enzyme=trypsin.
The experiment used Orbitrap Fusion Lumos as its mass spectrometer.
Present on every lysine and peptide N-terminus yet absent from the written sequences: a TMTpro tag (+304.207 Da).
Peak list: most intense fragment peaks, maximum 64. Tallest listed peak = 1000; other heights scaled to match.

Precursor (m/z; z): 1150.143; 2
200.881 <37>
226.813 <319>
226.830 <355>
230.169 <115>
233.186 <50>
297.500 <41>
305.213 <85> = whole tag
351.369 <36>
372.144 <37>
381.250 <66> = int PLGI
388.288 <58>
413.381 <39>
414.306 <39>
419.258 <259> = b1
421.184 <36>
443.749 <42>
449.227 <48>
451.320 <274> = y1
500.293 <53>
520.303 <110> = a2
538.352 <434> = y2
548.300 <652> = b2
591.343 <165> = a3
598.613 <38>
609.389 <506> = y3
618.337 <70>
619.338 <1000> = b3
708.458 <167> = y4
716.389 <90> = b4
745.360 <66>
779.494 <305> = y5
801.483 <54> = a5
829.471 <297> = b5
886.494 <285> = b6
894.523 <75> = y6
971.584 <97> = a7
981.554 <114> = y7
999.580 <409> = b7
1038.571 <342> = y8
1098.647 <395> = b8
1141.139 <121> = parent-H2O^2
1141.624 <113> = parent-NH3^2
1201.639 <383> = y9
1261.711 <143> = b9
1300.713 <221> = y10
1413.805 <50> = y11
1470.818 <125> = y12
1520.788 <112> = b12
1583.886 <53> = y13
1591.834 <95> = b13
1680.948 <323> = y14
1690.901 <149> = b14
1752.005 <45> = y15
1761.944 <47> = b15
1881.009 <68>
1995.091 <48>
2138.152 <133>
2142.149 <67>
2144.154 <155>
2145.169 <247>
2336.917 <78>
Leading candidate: NEAPLGIVYGSDAVASK 0.99
Modified residues: only the fixed ones
Intensity explained: 78%